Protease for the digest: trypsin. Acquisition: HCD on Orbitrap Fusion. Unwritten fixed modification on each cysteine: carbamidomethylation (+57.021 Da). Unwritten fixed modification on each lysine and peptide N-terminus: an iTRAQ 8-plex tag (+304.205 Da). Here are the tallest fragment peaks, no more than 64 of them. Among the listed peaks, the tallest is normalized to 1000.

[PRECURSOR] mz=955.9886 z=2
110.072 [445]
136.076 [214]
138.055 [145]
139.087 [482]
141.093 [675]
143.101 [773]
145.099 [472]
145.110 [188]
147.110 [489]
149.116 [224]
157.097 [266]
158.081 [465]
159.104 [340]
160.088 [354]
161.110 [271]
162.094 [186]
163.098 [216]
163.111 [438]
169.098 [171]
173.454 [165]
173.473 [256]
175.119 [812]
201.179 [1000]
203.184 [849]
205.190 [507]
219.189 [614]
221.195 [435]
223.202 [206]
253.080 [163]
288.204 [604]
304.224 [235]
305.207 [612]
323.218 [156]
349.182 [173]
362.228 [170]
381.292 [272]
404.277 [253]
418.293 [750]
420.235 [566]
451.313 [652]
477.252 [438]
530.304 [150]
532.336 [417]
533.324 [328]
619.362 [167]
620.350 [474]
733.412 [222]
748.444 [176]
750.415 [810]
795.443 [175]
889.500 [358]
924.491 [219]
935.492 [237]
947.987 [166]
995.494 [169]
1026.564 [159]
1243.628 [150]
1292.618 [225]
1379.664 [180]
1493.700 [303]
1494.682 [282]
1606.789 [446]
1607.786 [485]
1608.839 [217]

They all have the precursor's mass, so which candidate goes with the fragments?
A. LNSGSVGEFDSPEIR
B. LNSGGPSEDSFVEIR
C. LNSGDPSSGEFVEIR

B
Per candidate, the matched b and y ions number 8 for A, 10 for B and 8 for C.

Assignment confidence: near certain, 99%
Matched peaks:
* 175.119 = y1
* 288.204 = y2
* 418.293 = b1
* 532.336 = b2
* 619.362 = b3
* 733.412 = b5
* 750.415 = y6
* 1292.618 = y12
* 1379.664 = y13
* 1493.700 = y14